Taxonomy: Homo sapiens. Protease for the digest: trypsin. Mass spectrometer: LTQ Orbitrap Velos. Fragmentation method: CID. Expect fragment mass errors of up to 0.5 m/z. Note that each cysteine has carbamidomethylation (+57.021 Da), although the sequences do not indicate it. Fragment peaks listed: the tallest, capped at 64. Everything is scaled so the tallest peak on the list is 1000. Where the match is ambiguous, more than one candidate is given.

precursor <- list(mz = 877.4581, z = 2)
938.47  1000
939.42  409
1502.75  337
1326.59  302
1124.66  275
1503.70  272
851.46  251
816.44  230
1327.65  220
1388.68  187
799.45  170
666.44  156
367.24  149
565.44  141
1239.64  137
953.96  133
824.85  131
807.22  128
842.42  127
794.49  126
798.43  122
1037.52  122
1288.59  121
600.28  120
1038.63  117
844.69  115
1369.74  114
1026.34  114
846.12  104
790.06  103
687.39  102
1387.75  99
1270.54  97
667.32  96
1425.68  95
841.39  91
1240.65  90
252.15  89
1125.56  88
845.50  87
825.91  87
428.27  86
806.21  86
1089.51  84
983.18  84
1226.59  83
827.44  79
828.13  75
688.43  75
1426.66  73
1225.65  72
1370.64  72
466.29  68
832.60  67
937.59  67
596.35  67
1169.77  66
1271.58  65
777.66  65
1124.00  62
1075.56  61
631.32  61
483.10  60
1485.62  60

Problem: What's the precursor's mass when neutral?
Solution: 1752.902 Da, obtained as 2 × (m/z − 1.00728).

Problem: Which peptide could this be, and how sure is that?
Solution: LSQVSDSVSGQTVVDPK[Label:13C(6)15N(2)]
Probability: 99%

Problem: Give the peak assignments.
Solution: 252.15 is y2, 367.24 is y3, 428.27 is b4, 466.29 is y4, 565.44 is y5, 666.44 is y6, 777.66 is y15^2+, 794.49 is y7, 798.43 is b8-18, 799.45 is b8-17, 816.44 is b8, 851.46 is y8, 938.47 is y9, 939.42 is y9 M+1, 1037.52 is y10, 1124.66 is y11, 1125.56 is y11 M+1, 1239.64 is y12, 1240.65 is y12 M+1, 1288.59 is b13, 1326.59 is y13, 1327.65 is y13 M+1, 1369.74 is b14-18, 1387.75 is b14, 1425.68 is y14, 1426.66 is y14 M+1, 1485.62 is b15-17, 1502.75 is b15, 1503.70 is b15 M+1

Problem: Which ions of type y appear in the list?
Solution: y2, y3, y4, y5, y6, y7, y8, y9, y10, y11, y12, y13, y14 and y15.

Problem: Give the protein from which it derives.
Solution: Pre-mRNA-processing factor 6 (PRPF6, O94906), residues 255 to 271.

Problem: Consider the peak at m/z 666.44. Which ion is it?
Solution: It is y6 at m/z 666.44: the last 6 residues (TVVDPK), charge 1+.